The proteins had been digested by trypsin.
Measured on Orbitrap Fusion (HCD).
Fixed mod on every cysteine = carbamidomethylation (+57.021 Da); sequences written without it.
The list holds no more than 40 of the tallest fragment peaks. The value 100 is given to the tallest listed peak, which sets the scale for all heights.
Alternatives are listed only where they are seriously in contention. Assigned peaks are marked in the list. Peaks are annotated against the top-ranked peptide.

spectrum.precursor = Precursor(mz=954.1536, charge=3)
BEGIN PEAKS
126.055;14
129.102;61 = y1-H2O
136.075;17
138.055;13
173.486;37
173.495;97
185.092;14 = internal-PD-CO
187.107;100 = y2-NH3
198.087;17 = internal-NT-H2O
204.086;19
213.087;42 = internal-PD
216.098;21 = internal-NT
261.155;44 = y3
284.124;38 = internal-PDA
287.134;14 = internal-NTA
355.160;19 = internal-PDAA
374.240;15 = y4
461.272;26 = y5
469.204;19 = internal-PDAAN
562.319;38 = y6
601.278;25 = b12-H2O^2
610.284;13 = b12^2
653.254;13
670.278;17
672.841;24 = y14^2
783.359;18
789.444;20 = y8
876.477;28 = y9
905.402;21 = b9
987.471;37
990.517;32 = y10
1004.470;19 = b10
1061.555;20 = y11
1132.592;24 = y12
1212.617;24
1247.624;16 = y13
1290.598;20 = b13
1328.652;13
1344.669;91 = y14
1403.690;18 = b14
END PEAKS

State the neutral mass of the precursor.
First m/z − 1.00728, then × 3: 2859.439 Da.

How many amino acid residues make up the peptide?
Residues: 29.

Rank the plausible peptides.
1. TKN[+0.9840]GDSGMLVNTALLPDAANSNITSIGGK, strong

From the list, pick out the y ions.
y3, y4, y5, y6, y8, y9, y10, y11, y12, y13 and y14.

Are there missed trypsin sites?
Yes: after K2 (1 in all).

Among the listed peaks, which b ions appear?
b9, b10, b12, b13 and b14.

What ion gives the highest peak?
m/z 187.107 is y2-NH3: the last 2 residues (GK), charge 1+ after loss of ammonia.